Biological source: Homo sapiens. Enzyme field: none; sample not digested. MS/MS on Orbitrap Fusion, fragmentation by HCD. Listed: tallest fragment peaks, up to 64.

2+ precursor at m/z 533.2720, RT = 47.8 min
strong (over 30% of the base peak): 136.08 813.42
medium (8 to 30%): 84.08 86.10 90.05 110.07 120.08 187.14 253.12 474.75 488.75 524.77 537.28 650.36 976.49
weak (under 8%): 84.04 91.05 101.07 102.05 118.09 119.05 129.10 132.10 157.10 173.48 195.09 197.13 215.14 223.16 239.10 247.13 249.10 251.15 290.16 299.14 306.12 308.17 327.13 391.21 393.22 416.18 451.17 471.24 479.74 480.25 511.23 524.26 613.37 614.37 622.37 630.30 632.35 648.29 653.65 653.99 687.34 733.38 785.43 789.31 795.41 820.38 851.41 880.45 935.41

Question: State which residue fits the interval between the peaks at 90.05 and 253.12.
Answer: Delta = 163.07; match: tyrosine (Y) (residue mass 163.06).

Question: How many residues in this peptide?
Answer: A total of 9 residues.

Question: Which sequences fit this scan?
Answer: TLQHGLYYA
P(correct): 0.99

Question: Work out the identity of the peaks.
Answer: 90.05 = y1 | 253.12 = y2 | 416.18 = y3 | 851.41 = y7 | 215.14 = b2 | 480.25 = b4 | 537.28 = b5 | 650.36 = b6 | 813.42 = b7 | 976.49 = b8 | 488.75 = b8²⁺ | 197.13 = b2-H2O | 632.35 = b6-H2O | 795.41 = b7-H2O | 479.74 = b8-H2O²⁺ | 187.14 = a2 | 622.37 = a6 | 785.43 = a7 | 524.26 = precursor-H2O²⁺ | 195.09 = HG internal | 299.14 = YY-CO internal | 308.17 = HGL internal | 327.13 = YY internal | 471.24 = HGLY internal | 84.04 = imm. Q-NH3 | 86.10 = imm. L/I | 101.07 = imm. Q | 110.07 = imm. H | 136.08 = imm. Y

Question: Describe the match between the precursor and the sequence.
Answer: Theoretical m/z 533.2718; mass error +0.3 ppm.